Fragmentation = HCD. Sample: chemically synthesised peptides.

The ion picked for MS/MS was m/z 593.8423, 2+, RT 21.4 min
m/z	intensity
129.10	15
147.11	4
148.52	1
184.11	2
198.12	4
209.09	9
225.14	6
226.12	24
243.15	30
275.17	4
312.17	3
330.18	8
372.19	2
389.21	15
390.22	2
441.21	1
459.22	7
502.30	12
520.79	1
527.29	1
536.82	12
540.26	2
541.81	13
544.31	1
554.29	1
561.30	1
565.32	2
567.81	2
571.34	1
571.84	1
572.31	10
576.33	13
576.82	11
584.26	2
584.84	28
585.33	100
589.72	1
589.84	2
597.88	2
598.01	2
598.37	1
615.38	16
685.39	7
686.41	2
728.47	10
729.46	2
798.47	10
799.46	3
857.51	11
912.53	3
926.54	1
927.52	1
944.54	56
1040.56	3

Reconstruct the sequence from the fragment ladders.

Precursor m/z 593.8423 at 2+ works out to 1185.670 Da neutral mass.

Beginning at water plus a proton (19.018), read the y ions from the C-terminus:
y1 147.11: +128.09 = K
y2 275.17: +128.06 = Q
y3 389.21: +114.04 = N
y4 502.30: +113.09 = L/I
y5 615.38: +113.08 = L/I
y6 728.47: +113.09 = L/I
y7 857.51: +129.04 = E
y8 944.54: +87.03 = S
Step from the last y ion to MH+: 242.14 = a gap that could be E + L/I, or K + N

Beginning at a proton (1.007), read the b ions from the N-terminus:
b2 243.15: +242.14 = a gap that could be E + L/I, or K + N
b3 330.18: +87.03 = S
b4 459.22: +129.04 = E
b5 572.31: +113.09 = L/I
b6 685.39: +113.08 = L/I
b7 798.47: +113.08 = L/I
b9 1040.56: +242.09 = a gap that could be N + Q
The gap from the last b ion to the whole peptide (MH+, less water) is 128.11, which corresponds to K

Result: {242.14}SELLLNQK, incomplete where a mass is shown. Read L as L or I.

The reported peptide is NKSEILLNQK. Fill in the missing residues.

The gap of 242.14 is NK, calculated 242.138.
Total: 1185.672 Da calculated, 1185.670 Da from the precursor.

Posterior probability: 0.99
Peak assignments: 129.10 (y1-H2O+) | 147.11 (y1+) | 225.14 (b2-H2O+) | 226.12 (b2-NH3+) | 243.15 (b2+) | 275.17 (y2+) | 312.17 (b3-H2O+) | 330.18 (b3+) | 372.19 (y3-NH3+) | 389.21 (y3+) | 441.21 (b4-H2O+) | 459.22 (b4+) | 502.30 (y4+) | 520.79 (b9++) | 536.82 (y9++) | 544.31 (a5+) | 554.29 (b5-H2O+) | 572.31 (b5+) | 584.84 (p-H2O++) | 585.33 (p-NH3++) | 615.38 (y5+) | 685.39 (b6+) | 728.47 (y6+) | 798.47 (b7+) | 857.51 (y7+) | 926.54 (y8-H2O+) | 927.52 (y8-NH3+) | 944.54 (y8+) | 1040.56 (b9+)